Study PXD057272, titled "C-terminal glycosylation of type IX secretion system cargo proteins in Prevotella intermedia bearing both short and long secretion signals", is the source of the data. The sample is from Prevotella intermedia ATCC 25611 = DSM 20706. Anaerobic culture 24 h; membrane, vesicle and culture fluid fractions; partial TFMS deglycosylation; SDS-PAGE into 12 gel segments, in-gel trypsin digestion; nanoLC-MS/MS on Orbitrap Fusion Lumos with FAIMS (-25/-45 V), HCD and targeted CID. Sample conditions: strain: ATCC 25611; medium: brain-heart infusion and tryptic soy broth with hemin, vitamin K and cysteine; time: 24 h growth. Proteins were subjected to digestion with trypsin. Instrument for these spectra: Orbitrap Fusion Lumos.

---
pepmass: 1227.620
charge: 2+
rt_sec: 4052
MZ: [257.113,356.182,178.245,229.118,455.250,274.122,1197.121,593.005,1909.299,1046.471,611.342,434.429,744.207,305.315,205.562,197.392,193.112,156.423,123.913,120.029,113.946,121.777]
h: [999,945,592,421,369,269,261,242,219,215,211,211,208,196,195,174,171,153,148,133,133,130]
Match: (ac)-DVVVVGINDLC(cam)PVDYLAYM(ox)LK
Confidence: very low
Alternative assignments: none
Precursor neutral mass: 2453.225 Da
Ions assigned:
257.113	b2
356.182	b3
229.118	a2
455.250	b4
274.122	int. LC(cam)
611.342	b6